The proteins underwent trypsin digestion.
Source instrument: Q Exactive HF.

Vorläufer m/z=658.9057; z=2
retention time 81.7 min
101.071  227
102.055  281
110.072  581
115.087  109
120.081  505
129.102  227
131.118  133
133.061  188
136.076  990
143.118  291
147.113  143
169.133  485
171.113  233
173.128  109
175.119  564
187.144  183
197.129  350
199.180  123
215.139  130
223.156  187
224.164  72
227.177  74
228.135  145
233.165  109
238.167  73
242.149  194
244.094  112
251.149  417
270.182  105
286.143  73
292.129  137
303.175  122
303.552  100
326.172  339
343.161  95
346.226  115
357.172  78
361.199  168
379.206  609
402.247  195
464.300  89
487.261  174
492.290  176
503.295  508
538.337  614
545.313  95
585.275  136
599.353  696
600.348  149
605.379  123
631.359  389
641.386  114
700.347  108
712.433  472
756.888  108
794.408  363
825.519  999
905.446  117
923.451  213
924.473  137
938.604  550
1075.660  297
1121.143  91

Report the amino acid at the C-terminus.
Arginine (R).

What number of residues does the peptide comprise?
11 residues long.

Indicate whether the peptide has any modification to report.
None.

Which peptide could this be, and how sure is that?
LQHLLLPVLDR (secure, 99%)

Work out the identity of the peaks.
101.071 immonium Q; 110.072 immonium H; 175.119 y1+; 242.149 b2+; 361.199 b3-H2O+; 379.206 b3+; 464.300 a4+; 492.290 b4+; 538.337 y9++; 599.353 y5+; 605.379 b5+; 712.433 y6+; 825.519 y7+; 938.604 y8+; 1075.660 y9+

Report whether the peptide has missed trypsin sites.
None present.

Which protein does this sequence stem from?
Complement factor D (CFD, Q3T0A3), residues 167 to 177.